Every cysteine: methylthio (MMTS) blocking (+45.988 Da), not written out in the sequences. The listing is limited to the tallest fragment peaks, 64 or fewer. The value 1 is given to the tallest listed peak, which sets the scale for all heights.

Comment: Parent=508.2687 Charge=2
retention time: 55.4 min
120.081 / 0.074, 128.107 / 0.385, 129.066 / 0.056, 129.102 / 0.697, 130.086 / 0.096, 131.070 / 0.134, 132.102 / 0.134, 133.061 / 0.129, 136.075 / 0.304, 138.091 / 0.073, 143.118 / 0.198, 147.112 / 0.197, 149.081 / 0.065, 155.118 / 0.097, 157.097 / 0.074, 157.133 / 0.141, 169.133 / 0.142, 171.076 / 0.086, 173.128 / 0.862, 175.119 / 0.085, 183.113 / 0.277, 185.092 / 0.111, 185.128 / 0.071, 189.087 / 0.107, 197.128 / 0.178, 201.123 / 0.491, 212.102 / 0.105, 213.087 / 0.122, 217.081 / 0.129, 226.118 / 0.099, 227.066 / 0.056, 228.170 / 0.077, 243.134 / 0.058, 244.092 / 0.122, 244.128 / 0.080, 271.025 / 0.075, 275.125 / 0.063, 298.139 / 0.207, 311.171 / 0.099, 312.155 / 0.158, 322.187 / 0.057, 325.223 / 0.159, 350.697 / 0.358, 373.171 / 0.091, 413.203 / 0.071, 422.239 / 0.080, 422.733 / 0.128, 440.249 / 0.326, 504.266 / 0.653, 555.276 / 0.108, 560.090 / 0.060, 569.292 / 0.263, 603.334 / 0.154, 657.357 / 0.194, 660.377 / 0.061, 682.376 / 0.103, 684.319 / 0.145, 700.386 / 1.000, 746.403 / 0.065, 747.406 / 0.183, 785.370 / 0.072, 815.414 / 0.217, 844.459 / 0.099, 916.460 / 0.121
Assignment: VTDPVKDEL 99%
Modifications: none; Mass error: -0.5 ppm; Share of listed intensity explained: 58%; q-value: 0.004
Fragment ions: 132.10 -> y(1), 169.13 -> PV-CO internal, 173.13 -> a(2), 183.11 -> b(2)-H2O, 185.09 -> DP-CO internal, 189.09 -> TD-CO internal, 197.13 -> PV internal, 201.12 -> b(2), 213.09 -> DP internal, 217.08 -> TD internal, 228.17 -> VK internal, 243.13 -> y(2)-H2O, 244.13 -> KD internal, 298.14 -> b(3)-H2O, 312.16 -> DPV internal, 325.22 -> PVK internal, 350.70 -> y(6)^2, 373.17 -> KDE internal, 413.20 -> b(4), 440.25 -> DPVK internal, 504.27 -> y(4), 569.29 -> PVKDE internal, 603.33 -> y(5), 682.38 -> y(6)-H2O, 700.39 -> y(6), 815.41 -> y(7), 916.46 -> y(8)

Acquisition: The sample under study is from Marchantia polymorpha. The peptides come from proteins digested with trypsin. MS/MS on Orbitrap Exploris 480, fragmentation by HCD.